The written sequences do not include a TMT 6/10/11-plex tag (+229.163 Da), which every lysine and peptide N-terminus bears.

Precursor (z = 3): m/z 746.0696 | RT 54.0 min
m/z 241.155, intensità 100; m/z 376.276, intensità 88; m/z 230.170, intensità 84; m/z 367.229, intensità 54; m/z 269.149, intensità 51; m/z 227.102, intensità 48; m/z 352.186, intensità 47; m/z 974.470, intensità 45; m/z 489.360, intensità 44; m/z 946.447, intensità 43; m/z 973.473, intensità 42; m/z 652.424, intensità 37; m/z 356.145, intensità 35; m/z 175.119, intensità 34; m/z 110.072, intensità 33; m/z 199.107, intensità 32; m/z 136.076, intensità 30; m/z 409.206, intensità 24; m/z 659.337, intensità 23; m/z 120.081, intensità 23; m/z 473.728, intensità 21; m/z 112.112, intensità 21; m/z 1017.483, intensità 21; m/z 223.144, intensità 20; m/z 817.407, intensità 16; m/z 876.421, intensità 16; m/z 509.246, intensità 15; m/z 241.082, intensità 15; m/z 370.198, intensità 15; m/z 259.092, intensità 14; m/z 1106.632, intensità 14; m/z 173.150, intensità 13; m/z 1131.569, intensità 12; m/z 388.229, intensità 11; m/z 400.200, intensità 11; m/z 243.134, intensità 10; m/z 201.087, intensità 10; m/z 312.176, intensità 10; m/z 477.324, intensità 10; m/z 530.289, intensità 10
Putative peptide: HYETGEALPEEVYLK (confidence 0.99)
Chemical formula: C97[13C]8H160N20[15N]2O31
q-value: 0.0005
Protein: oligopeptidase A (KIW84_023900, A0A9D5BCB2)
Position in protein: 622-636
Taxon: Pisum sativum
Observed mass: 2235.187 Da
Residues the ladder does not order: T4-G5, P9-V12
Interpreted peaks: {"376.276": "y1 +K", "489.360": "y2 +L", "652.424": "y3 +Y", "1106.632": "y7", "367.229": "b1 +H", "530.289": "b2 +Y", "659.337": "b3 +E", "817.407": "b5 +TG", "409.206": "b5^2+", "946.447": "b6 +E", "473.728": "b6^2+", "1017.483": "b7 +A", "509.246": "b7^2+", "400.200": "b5-18^2+", "199.107": "int. PE-28", "201.087": "int. EA", "227.102": "int. PE", "241.082": "int. EE-18", "259.092": "int. EE", "356.145": "int. PEE", "110.072": "immonium H", "136.076": "immonium Y", "230.170": "intact tag"}

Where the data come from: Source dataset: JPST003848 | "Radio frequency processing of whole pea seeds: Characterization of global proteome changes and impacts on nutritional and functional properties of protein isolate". Species of origin: Lathyrus oleraceus subsp. oleraceus. The sample: material: seed protein isolate. The sample was digested using trypsin. Run on Q Exactive, fragmented with HCD.